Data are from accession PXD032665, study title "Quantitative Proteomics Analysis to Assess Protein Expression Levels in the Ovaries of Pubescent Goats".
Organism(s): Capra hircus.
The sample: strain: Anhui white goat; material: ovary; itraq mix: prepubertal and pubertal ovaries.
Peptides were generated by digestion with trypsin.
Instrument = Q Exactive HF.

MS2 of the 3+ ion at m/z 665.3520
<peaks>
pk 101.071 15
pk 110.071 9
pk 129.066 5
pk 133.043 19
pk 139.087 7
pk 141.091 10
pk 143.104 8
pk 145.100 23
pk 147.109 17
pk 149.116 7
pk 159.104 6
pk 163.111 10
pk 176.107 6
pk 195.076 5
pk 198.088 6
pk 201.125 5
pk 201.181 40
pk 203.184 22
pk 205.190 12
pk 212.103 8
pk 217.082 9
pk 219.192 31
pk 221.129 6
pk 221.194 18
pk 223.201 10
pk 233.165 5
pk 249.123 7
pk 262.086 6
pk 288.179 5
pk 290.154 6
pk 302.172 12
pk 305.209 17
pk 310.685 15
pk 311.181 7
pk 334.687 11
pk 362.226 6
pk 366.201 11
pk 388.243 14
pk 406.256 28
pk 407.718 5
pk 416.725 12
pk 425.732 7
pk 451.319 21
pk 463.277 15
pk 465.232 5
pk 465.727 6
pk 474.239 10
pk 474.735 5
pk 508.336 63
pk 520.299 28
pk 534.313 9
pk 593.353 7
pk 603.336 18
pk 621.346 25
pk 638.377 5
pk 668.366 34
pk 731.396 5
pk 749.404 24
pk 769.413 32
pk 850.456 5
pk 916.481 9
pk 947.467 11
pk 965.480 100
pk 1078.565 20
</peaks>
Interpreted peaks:
ion	m/z
y1	451.319
y2	508.336
y3	668.366
y3^2	334.687
y4	769.413
y5	916.481
b1	406.256
b2	463.277
b3	520.299
b4	621.346
b5	749.404
b6	850.456
b7	965.480
b8	1078.565
b4-H2O	603.336
b5-H2O	731.396
b7-H2O	947.467
a4	593.353
int(TD)	217.082
int(FT-CO)	221.129
int(FT)	249.123
int(TC[+57.0215])	262.086
Q immonium	101.071
C(cam) immonium	133.043
cleaved tag	305.209
Proposed sequence: [+304.2054]-TGGTQTDLFTC[+57.0215]GK[+304.2054] [0.99]
Modified residues: an iTRAQ 8-plex tag on the N-terminus, carbamidomethylation on C11 and an iTRAQ 8-plex tag on K13
Formula: C71[13C]14H140N22[15N]2O28S
Precursor error: -2.9 ppm
Share of listed intensity explained: 57%
Bond coverage: 12 of 12